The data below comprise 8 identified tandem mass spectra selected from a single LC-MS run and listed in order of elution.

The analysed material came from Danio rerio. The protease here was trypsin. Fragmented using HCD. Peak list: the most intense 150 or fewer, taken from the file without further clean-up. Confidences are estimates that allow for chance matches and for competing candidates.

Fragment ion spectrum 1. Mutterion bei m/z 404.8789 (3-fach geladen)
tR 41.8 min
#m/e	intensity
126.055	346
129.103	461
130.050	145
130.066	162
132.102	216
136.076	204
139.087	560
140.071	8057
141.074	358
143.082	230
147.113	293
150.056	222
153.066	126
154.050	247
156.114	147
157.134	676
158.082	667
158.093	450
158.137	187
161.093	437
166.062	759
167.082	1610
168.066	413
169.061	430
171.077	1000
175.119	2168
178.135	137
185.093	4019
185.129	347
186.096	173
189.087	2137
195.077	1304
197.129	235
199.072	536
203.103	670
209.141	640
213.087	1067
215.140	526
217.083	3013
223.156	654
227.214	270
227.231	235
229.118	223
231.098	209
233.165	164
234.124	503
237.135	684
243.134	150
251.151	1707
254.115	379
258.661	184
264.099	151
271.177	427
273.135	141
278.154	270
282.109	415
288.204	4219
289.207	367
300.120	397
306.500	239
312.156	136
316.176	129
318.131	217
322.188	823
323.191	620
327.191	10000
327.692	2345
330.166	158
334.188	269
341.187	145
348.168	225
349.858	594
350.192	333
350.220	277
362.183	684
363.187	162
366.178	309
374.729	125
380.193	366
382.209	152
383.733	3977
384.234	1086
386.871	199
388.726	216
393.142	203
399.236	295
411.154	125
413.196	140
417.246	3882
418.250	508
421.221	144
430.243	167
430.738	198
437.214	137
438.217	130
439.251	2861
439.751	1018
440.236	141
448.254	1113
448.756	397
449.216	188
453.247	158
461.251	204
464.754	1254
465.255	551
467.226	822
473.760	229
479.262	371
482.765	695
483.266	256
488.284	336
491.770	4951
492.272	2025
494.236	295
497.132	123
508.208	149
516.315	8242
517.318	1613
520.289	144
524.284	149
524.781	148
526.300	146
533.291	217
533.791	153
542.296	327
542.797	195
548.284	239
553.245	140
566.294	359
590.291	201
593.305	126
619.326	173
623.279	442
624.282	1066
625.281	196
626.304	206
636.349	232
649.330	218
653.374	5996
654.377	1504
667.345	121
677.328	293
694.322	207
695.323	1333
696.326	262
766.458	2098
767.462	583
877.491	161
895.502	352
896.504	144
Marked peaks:
- 175.119: y1 +R
- 288.204: y2 +L
- 417.246: y3 +E
- 516.315: y4 +V
- 258.661: y4^2
- 653.374: y5 +H
- 327.191: y5^2
- 766.458: y6 +L
- 383.733: y6^2
- 895.502: y7 +E
- 448.254: y7^2
- 491.770: y8^2 +S
- 542.296: y9^2 +T
- 231.098: b2 +ET
- 318.131: b3 +S
- 158.093: y1-17
- 271.177: y2-17
- 399.236: y3-18
- 636.349: y5-17
- 374.729: y6-18^2
- 877.491: y7-18
- 439.251: y7-18^2
- 482.765: y8-18^2
- 533.291: y9-18^2
- 213.087: b2-18
- 300.120: b3-18
- 203.103: a2
- 161.093: int(TS-28)
- 171.077: int(TS-18)
- 189.087: int(TS)
- 199.072: int(SE-18)
- 209.141: int(HV-28)
- 215.140: int(EL-28)
- 217.083: int(SE)
- 223.156: int(LH-28)
- 229.118: int(VE)
- 237.135: int(HV)
- 243.134: int(EL)
- 251.151: int(LH)
- 312.156: int(SEL-18)
- 330.166: int(SEL)
- 348.168: int(HVE-18)
- 350.220: int(LHV)
- 362.183: int(ELH-18)
- 366.178: int(HVE)
- 380.193: int(ELH)
- 467.226: int(SELH)
- 479.262: int(ELHV)
- 289.207: y2 M+1
- 327.692: y5^2 M+1
- 363.187: int(ELH-18) M+1
- 384.234: y6^2 M+1
- 418.250: y3 M+1
- 439.751: y7-18^2 M+1
- 448.756: y7^2 M+1
- 483.266: y8-18^2 M+1
- 492.272: y8^2 M+1
- 517.318: y4 M+1
- 533.791: y9-18^2 M+1
- 542.797: y9^2 M+1
- 654.377: y5 M+1
- 767.462: y6 M+1
- 896.504: y7 M+1
Likeliest peptide: ETSELHVELR (very strong)
Elemental formula: C51H85N15O19
Explained intensity: 67%

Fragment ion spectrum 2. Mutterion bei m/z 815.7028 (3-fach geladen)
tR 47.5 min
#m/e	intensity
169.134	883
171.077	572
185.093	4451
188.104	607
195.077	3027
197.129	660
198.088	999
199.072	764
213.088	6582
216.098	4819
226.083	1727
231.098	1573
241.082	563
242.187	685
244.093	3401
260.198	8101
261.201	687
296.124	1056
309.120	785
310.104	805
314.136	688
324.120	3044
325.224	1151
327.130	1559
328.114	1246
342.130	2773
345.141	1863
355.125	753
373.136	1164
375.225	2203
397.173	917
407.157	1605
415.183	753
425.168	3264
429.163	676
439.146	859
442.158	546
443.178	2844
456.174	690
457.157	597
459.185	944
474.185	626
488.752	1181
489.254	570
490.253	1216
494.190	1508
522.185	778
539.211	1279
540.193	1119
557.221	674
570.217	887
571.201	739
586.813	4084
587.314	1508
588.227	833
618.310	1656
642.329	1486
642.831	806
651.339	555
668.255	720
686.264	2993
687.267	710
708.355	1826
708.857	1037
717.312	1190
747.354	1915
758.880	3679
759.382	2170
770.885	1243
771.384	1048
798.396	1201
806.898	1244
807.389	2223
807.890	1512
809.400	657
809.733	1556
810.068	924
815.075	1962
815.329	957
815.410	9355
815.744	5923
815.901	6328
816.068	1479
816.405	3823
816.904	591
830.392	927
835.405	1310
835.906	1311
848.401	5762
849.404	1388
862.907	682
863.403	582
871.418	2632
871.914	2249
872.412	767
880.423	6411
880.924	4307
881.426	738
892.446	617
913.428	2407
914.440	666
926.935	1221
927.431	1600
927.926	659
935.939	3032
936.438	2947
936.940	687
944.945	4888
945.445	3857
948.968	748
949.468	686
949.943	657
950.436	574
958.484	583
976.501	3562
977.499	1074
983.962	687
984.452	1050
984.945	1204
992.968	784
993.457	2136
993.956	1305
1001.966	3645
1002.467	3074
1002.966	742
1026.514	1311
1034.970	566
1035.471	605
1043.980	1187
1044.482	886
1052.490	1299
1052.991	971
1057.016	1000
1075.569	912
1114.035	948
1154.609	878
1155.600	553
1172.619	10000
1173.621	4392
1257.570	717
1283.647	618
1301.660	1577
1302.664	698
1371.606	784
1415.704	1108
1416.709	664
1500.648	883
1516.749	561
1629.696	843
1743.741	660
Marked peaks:
- 260.198: y2 +LK
- 375.225: y3 +D
- 490.253: y4 +D
- 618.310: y5 +Q
- 747.354: y6 +E
- 848.401: y7 +T
- 976.501: y8 +K
- 488.752: y8^2
- 1075.569: y9 +V
- 1172.619: y10 +P
- 586.813: y10^2
- 1301.660: y11 +E
- 651.339: y11^2
- 1415.704: y12 +N
- 708.355: y12^2
- 1516.749: y13 +T
- 758.880: y13^2
- 880.423: y15^2 +EN
- 944.945: y16^2 +E
- 1001.966: y17^2 +N
- 1052.490: y18^2 +T
- 213.088: b2 +[Gln->pyro-Glu]-QT
- 342.130: b3 +E
- 443.178: b4 +T
- 557.221: b5 +N
- 686.264: b6 +E
- 242.187: y2-18
- 830.392: y7-18
- 958.484: y8-18
- 1154.609: y10-18
- 1283.647: y11-18
- 642.329: y11-18^2
- 806.898: y14-18^2
- 807.389: y14-17^2
- 871.418: y15-18^2
- 935.939: y16-18^2
- 992.968: y17-18^2
- 993.457: y17-17^2
- 1043.980: y18-17^2
- 195.077: b2-18
- 324.120: b3-18
- 425.168: b4-18
- 539.211: b5-18
- 540.193: b5-17
- 668.255: b6-18
- 185.093: a2
- 314.136: a3
- 415.183: a4
- 169.134: int(PV-28)
- 188.104: int(TN-28)
- 197.129: int(PV)
- 198.088: int(TN-18)
- 216.098: int(TN)
- 226.083: int(NE-18)
- 231.098: int(TE)
- 244.093: int(NE)
- 325.224: int(PVK)
- 327.130: int(ETN-18)
- 345.141: int(ETN)
- 355.125: int(NEE-18)
- 373.136: int(NEE)
- 459.185: int(ENTN)
- 474.185: int(ETNE)
- 261.201: y2 M+1
- 489.254: y8^2 M+1
- 587.314: y10^2 M+1
- 642.831: y11-18^2 M+1
- 687.267: b6 M+1
- 708.857: y12^2 M+1
- 759.382: y13^2 M+1
- 807.890: y14-17^2 M+1
- 849.404: y7 M+1
- 871.914: y15-18^2 M+1
- 872.412: y15-18^2 M+2
- 880.924: y15^2 M+1
- 881.426: y15^2 M+2
- 936.438: y16-18^2 M+1
- 936.940: y16-18^2 M+2
- 945.445: y16^2 M+1
- 977.499: y8 M+1
- 993.956: y17-17^2 M+1
- 1002.467: y17^2 M+1
- 1002.966: y17^2 M+2
- 1044.482: y18-17^2 M+1
- 1052.991: y18^2 M+1
- 1173.621: y10 M+1
- 1302.664: y11 M+1
- 1416.709: y12 M+1
Likeliest peptide: [Gln->pyro-Glu]-QTETNEENTNEPVKTEQDDLK (very strong)
Elemental formula: C99H157N27O45
Explained intensity: 69%

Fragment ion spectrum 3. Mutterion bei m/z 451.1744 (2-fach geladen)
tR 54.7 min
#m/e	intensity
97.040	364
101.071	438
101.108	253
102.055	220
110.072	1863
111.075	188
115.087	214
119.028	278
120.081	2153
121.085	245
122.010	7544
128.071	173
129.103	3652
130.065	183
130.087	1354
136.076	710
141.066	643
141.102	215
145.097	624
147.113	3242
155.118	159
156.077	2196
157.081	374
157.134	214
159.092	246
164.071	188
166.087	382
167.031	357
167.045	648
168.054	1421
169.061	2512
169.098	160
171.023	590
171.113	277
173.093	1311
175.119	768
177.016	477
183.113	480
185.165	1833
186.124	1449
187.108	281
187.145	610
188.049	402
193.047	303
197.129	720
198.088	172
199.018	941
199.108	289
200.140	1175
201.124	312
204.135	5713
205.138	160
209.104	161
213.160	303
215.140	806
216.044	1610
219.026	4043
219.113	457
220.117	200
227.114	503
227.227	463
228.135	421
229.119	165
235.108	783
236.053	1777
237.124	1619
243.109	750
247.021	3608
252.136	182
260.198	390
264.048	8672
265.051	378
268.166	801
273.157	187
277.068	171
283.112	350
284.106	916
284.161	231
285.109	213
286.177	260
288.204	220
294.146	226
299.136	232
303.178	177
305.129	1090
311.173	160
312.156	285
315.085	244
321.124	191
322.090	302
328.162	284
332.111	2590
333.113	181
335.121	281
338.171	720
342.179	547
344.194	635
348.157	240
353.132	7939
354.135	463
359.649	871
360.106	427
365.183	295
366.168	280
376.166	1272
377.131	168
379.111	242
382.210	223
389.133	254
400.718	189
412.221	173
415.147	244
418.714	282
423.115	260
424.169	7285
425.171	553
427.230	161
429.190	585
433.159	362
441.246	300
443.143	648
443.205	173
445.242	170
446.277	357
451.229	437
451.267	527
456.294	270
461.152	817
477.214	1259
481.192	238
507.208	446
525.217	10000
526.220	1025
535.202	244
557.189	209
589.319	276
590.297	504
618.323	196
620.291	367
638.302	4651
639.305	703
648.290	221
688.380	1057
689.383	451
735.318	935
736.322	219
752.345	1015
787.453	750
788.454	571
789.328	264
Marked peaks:
- 147.113: y1 +K
- 204.135: y2 +G
- 353.132: y3 +C[+45.9877]
- 424.169: y4 +A
- 525.217: y5 +T
- 638.302: y6 +I
- 752.345: y7 +N
- 264.048: b2 +C[+45.9877]N
- 377.131: b3 +I
- 129.103: y1-18
- 130.087: y1-17
- 186.124: y2-18
- 187.108: y2-17
- 335.121: y3-18
- 507.208: y5-18
- 620.291: y6-18
- 735.318: y7-17
- 247.021: b2-17
- 360.106: b3-17
- 461.152: b4-17
- 122.010: a1
- 236.053: a2
- 145.097: int(TA-28)
- 173.093: int(TA)
- 187.145: int(IT-28)
- 197.129: int(IT-18)
- 200.140: int(NI-28)
- 215.140: int(IT)
- 228.135: int(NI)
- 268.166: int(ITA-18)
- 286.177: int(ITA)
- 322.090: int(TAC[+45.9877])
- 379.111: int(TAC[+45.9877]G)
- 101.108: imm(K)
- 205.138: y2 M+1
- 265.051: b2 M+1
- 354.135: y3 M+1
- 425.171: y4 M+1
- 526.220: y5 M+1
- 639.305: y6 M+1
- 736.322: y7-17 M+1
Likeliest peptide: C[+45.9877]NITAC[+45.9877]GK (strong)

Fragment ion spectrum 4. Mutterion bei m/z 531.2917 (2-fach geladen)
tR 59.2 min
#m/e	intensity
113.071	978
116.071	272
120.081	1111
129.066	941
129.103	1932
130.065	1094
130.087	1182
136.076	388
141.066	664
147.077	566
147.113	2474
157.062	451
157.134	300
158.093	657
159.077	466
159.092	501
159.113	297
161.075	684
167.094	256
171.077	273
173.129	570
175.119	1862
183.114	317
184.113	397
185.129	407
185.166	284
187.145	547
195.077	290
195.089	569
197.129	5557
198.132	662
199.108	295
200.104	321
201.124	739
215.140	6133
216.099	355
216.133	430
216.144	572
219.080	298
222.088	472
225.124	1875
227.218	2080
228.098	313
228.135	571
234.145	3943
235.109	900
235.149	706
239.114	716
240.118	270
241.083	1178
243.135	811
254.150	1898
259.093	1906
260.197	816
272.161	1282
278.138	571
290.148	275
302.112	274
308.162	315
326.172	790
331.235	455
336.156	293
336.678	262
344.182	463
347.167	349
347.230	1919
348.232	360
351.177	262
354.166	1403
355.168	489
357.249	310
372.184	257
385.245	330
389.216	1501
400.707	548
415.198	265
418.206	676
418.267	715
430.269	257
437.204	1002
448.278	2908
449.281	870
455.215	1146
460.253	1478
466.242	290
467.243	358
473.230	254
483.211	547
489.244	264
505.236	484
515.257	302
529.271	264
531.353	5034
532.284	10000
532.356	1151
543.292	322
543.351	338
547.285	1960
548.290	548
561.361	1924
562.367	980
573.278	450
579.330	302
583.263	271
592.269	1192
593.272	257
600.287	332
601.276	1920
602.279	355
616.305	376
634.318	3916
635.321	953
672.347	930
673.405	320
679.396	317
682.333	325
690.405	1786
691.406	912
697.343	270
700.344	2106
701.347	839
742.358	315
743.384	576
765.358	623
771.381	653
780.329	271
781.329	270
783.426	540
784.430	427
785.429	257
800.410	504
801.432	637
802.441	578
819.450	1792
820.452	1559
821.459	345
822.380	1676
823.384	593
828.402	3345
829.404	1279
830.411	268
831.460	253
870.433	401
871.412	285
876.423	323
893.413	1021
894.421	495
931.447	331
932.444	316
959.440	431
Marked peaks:
- 147.113: y1 +K
- 234.145: y2 +S
- 347.230: y3 +L
- 448.278: y4 +T
- 561.361: y5 +L
- 690.405: y6 +E
- 819.450: y7 +E
- 243.135: b2 +EL
- 129.103: y1-18
- 130.087: y1-17
- 216.133: y2-18
- 430.269: y4-18
- 543.351: y5-18
- 801.432: y7-18
- 225.124: b2-18
- 354.166: b3-18
- 483.211: b4-18
- 697.343: b6-18
- 215.140: a2
- 344.182: a3
- 216.144: a2 M+1
- 235.149: y2 M+1
- 348.232: y3 M+1
- 355.168: b3-18 M+1
- 449.281: y4 M+1
- 562.367: y5 M+1
- 691.406: y6 M+1
- 802.441: y7-18 M+1
- 820.452: y7 M+1
- 821.459: y7 M+2
Likeliest peptide: ELEELTLSK (very strong)
Elemental formula: C46H80N10O18
Explained intensity: 29%

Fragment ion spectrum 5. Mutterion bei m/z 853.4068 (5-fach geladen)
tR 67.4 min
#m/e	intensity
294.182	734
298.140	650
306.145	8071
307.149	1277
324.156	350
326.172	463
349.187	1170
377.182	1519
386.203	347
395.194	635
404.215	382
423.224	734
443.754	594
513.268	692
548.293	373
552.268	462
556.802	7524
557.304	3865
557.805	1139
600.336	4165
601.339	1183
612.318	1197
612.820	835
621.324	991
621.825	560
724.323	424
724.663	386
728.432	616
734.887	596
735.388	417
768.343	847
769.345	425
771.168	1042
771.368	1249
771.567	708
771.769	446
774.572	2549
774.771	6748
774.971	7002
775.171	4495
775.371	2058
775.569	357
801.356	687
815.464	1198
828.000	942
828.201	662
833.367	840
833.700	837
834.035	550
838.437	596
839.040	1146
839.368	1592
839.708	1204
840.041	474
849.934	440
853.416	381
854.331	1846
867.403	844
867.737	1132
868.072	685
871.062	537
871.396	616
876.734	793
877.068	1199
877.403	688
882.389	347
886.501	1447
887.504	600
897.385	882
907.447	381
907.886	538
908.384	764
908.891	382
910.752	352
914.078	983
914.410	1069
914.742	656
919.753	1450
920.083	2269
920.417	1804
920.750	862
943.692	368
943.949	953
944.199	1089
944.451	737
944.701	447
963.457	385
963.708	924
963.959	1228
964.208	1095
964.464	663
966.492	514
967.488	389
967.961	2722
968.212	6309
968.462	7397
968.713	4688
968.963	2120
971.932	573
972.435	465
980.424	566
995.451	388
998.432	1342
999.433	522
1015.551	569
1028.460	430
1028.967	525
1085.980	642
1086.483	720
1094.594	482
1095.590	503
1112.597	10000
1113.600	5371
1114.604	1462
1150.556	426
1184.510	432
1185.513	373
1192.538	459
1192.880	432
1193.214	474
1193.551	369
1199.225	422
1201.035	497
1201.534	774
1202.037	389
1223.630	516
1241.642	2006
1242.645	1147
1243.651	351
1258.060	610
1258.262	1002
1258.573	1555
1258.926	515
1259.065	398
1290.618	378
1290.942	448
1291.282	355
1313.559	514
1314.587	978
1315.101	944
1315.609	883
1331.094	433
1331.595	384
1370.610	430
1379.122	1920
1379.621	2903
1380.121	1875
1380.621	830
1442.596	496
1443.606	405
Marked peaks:
- 404.215: y3 +EQK
- 600.336: y5 +PV
- 728.432: y6 +K
- 815.464: y7 +S
- 886.501: y8 +A
- 443.754: y8^2
- 1015.551: y9 +E
- 1112.597: y10 +P
- 556.802: y10^2
- 1241.642: y11 +E
- 621.324: y11^2
- 734.887: y13^2 +NI
- 849.934: y15^2 +TE
- 907.447: y16^2 +D
- 324.156: b3 +EPP
- 395.194: b4 +A
- 386.203: y3-18
- 1094.594: y10-18
- 548.293: y10-17^2
- 1223.630: y11-18
- 612.318: y11-18^2
- 306.145: b3-18
- 377.182: b4-18
- 294.182: int(PPV)
- 298.140: int(PEA)
- 326.172: int(PVE)
- 423.224: int(PPVE)
- 513.268: int(PEASK)
- 552.268: int(PPVEE)
- 307.149: b3-18 M+1
- 557.304: y10^2 M+1
- 557.805: y10^2 M+2
- 601.339: y5 M+1
- 612.820: y11-18^2 M+1
- 621.825: y11^2 M+1
- 735.388: y13^2 M+1
- 887.504: y8 M+1
- 1095.590: y10-18 M+1
- 1113.600: y10 M+1
- 1114.604: y10 M+2
- 1242.645: y11 M+1
- 1243.651: y11 M+2
Likeliest peptide: EPPAPPVEETDETWEEKEDKLDTENIEPEASKPVEQK (strong)
Elemental formula: C184H284N44O72
Explained intensity: 35%

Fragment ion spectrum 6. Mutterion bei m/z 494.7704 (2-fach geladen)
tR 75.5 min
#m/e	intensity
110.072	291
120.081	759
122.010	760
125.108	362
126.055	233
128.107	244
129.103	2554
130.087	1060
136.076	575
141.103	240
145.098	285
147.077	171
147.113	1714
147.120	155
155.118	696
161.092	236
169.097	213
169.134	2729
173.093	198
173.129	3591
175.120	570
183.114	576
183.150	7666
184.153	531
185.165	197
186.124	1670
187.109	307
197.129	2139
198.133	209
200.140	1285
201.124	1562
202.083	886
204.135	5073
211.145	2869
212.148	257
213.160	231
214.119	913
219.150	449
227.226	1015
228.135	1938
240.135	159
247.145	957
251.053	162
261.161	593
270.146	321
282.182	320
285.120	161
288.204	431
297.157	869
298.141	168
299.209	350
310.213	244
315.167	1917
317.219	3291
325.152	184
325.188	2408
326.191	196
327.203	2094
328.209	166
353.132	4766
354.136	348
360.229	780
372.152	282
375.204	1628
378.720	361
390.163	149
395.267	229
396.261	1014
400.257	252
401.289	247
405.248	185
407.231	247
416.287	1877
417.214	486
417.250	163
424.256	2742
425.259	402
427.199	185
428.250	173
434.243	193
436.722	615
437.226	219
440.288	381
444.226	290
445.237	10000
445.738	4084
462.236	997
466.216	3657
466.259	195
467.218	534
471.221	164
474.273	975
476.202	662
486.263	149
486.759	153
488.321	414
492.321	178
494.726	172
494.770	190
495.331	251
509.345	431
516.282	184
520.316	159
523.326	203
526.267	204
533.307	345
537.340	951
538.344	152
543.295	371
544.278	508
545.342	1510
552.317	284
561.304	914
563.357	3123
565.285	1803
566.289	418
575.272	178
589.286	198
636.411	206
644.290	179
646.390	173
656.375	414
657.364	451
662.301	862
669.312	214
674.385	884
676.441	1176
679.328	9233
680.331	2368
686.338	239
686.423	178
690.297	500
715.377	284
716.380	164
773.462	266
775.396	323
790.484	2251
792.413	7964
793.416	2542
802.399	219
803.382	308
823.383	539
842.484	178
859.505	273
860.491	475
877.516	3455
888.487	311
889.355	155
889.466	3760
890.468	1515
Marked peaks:
- 147.113: y1 +K
- 204.135: y2 +G
- 353.132: y3 +C[+45.9877]
- 466.216: y4 +L
- 565.285: y5 +V
- 679.328: y6 +N
- 792.413: y7 +L
- 889.466: y8 +P
- 445.237: y8^2
- 197.129: b2 +VP
- 310.213: b3 +L
- 424.256: b4 +N
- 523.326: b5 +V
- 636.411: b6 +L
- 129.103: y1-18
- 130.087: y1-17
- 186.124: y2-18
- 187.109: y2-17
- 662.301: y6-17
- 436.722: y8-17^2
- 407.231: b4-17
- 169.134: a2
- 396.261: a4
- 495.331: a5
- 486.263: parent-17^2
- 494.770: parent^2
- 183.150: int(PL-28)
- 185.165: int(VL-28)
- 200.140: int(LN-28)
- 211.145: int(PL)
- 213.160: int(VL)
- 214.119: int(NV)
- 228.135: int(LN)
- 325.188: int(PLN)
- 327.203: int(LNV)
- 440.288: int(LNVL)
- 476.202: int(NVLC[+45.9877])
- 537.340: int(PLNVL)
- 686.338: int(PLNVLC[+45.9877])
- 184.153: int(PL-28) M+1
- 198.133: b2 M+1
- 212.148: int(PL) M+1
- 326.191: int(PLN) M+1
- 328.209: int(LNV) M+1
- 354.136: y3 M+1
- 425.259: b4 M+1
- 437.226: y8-17^2 M+1
- 445.738: y8^2 M+1
- 467.218: y4 M+1
- 538.344: int(PLNVL) M+1
- 566.289: y5 M+1
- 680.331: y6 M+1
- 793.416: y7 M+1
- 890.468: y8 M+1
Likeliest peptide: VPLNVLC[+45.9877]GK (strong)

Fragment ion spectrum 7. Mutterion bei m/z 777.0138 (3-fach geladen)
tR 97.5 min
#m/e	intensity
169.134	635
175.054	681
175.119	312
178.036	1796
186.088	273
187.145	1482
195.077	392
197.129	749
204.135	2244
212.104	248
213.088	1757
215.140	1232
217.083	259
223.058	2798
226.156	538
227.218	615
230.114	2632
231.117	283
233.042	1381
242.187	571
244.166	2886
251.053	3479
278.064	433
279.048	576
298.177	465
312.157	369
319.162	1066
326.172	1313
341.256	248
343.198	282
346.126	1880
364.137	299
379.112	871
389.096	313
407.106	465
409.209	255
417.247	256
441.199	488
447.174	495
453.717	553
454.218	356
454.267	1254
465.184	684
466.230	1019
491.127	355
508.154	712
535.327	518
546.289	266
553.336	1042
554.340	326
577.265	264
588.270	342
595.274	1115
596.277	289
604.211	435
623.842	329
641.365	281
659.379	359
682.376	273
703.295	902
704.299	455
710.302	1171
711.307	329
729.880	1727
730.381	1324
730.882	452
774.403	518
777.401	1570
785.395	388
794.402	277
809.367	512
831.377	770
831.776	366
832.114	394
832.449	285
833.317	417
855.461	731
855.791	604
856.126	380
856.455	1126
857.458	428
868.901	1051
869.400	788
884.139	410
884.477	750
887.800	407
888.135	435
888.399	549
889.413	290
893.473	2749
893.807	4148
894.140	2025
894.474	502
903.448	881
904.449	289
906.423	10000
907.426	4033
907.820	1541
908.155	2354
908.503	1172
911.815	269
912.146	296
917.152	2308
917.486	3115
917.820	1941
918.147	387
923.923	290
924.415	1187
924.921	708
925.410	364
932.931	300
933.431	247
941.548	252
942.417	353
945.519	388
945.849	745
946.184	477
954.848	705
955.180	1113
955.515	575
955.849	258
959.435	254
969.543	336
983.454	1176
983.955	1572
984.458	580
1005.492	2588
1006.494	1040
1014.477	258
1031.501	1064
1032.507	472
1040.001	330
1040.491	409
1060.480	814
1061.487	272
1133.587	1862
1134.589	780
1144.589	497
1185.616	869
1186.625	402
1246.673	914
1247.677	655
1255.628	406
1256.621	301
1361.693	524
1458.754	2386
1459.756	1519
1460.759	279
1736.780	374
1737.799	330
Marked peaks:
- 204.135: y2 +GK
- 319.162: y3 +D
- 466.230: y4 +F
- 595.274: y5 +E
- 710.302: y6 +D
- 809.367: y7 +V
- 906.423: y8 +P
- 453.717: y8^2
- 1005.492: y9 +V
- 1133.587: y10 +K
- 1246.673: y11 +I
- 623.842: y11^2
- 1361.693: y12 +D
- 1458.754: y13 +P
- 729.880: y13^2
- 794.402: y14^2 +E
- 1736.780: y15 +C[+45.9877]
- 868.901: y15^2
- 932.931: y16^2 +Q
- 983.454: y17^2 +T
- 1040.001: y18^2 +I
- 251.053: b2 +C[+45.9877]T
- 364.137: b3 +I
- 465.184: b4 +T
- 577.265: y5-18
- 785.395: y14-18^2
- 923.923: y16-18^2
- 924.415: y16-17^2
- 233.042: b2-18
- 346.126: b3-18
- 447.174: b4-18
- 223.058: a2
- 169.134: int(VP-28)
- 187.145: int(TI-28)
- 197.129: int(VP)
- 212.104: int(TQ-18)
- 213.088: int(PD)
- 215.140: int(TI)
- 230.114: int(TQ)
- 242.187: int(IK)
- 278.064: int(QC[+45.9877])
- 279.048: int(C[+45.9877]E)
- 312.157: int(PVD)
- 326.172: int(PDI)
- 341.256: int(IKV)
- 343.198: int(ITQ)
- 379.112: int(TQC[+45.9877])
- 389.096: int(QC[+45.9877]E-18)
- 407.106: int(QC[+45.9877]E)
- 441.199: int(PVDE)
- 454.267: int(PDIK)
- 491.127: int(C[+45.9877]EPD)
- 508.154: int(TQC[+45.9877]E)
- 553.336: int(PDIKV)
- 588.270: int(PVDEF)
- 703.295: int(PVDEFD)
- 231.117: int(TQ) M+1
- 454.218: y8^2 M+1
- 554.340: int(PDIKV) M+1
- 596.277: y5 M+1
- 704.299: int(PVDEFD) M+1
- 711.307: y6 M+1
- 730.381: y13^2 M+1
- 730.882: y13^2 M+2
- 869.400: y15^2 M+1
- 907.426: y8 M+1
- 924.921: y16-17^2 M+1
- 933.431: y16^2 M+1
- 983.955: y17^2 M+1
- 984.458: y17^2 M+2
- 1006.494: y9 M+1
- 1134.589: y10 M+1
- 1247.677: y11 M+1
- 1459.756: y13 M+1
- 1460.759: y13 M+2
Likeliest peptide: C[+45.9877]TITQC[+45.9877]EPDIKVPVDEFDGK (strong)

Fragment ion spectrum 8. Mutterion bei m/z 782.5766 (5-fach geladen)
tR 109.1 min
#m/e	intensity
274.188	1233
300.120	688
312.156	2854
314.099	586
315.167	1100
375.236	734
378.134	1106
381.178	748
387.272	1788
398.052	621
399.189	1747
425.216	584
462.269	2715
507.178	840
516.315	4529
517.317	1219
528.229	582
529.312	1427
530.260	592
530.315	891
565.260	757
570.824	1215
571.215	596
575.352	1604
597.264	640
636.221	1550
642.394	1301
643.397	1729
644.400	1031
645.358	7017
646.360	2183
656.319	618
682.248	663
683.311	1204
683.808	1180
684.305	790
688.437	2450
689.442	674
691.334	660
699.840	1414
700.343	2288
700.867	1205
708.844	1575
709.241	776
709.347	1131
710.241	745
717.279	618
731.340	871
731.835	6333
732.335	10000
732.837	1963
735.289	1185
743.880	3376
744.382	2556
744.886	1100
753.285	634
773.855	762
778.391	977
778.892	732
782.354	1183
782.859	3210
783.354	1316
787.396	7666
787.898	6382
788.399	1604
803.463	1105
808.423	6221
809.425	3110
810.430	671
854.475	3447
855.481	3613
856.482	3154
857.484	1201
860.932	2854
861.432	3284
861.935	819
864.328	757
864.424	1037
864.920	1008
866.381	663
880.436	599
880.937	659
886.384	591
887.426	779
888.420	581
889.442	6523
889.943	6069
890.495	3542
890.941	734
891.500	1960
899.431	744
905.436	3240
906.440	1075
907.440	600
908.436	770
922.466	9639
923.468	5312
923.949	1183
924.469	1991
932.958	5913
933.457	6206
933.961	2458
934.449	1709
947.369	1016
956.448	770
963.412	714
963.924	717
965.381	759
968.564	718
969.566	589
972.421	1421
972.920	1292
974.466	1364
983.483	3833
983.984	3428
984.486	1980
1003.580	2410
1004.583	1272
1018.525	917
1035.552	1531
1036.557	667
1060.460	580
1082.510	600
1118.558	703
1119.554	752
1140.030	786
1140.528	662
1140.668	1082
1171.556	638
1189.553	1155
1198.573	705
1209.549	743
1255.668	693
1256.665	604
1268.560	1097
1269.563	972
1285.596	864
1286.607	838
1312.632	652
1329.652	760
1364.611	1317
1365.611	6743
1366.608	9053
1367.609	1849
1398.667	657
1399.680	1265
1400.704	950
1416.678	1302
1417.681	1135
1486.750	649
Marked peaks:
- 375.236: y3 +SLR
- 462.269: y4 +S
- 575.352: y5 +L
- 688.437: y6 +L
- 803.463: y7 +D
- 890.495: y8 +S
- 1003.580: y9 +L
- 570.824: y10^2 +H
- 1255.668: y11 +D
- 1486.750: y14 +SGS
- 743.880: y14^2
- 787.396: y15^2 +S
- 860.932: y16^2 +F
- 889.442: y17^2 +G
- 932.958: y18^2 +S
- 983.483: y19^2 +T
- 1198.573: y23^2
- 315.167: b3 +LNS
- 530.260: b5 +QS
- 905.436: b8 +FLD
- 1329.652: b12
- 1416.678: b13 +S
- 708.844: b13^2
- 864.424: b16^2 +PVD
- 778.391: y15-18^2
- 880.436: y17-18^2
- 923.949: y18-18^2
- 1082.510: y21-18^2
- 1140.030: y22-18^2
- 1189.553: y23-18^2
- 425.216: b4-18
- 887.426: b8-18
- 974.466: b9-18
- 1312.632: b12-17
- 656.319: b12-18^2
- 1398.667: b13-18
- 699.840: b13-18^2
- 312.156: int(PVD)
- 399.189: int(SPVD)
- 528.229: int(PVDSE)
- 689.442: y6 M+1
- 700.343: b13-18^2 M+1
- 709.347: b13^2 M+1
- 744.382: y14^2 M+1
- 744.886: y14^2 M+2
- 778.892: y15-18^2 M+1
- 787.898: y15^2 M+1
- 788.399: y15^2 M+2
- 861.432: y16^2 M+1
- 861.935: y16^2 M+2
- 864.920: b16^2 M+1
- 880.937: y17-18^2 M+1
- 889.943: y17^2 M+1
- 891.500: y8 M+1
- 906.440: b8 M+1
- 907.440: b8 M+2
- 933.457: y18^2 M+1
- 933.961: y18^2 M+2
- 983.984: y19^2 M+1
- 984.486: y19^2 M+2
- 1004.583: y9 M+1
- 1140.528: y22-18^2 M+1
- 1256.665: y11 M+1
- 1417.681: b13 M+1
Likeliest peptide: LNSQSFLDSHSISPVDSETSGFSSGSDHLSDLLSSLR (very strong)
Elemental formula: C165H258N46O64
Explained intensity: 45%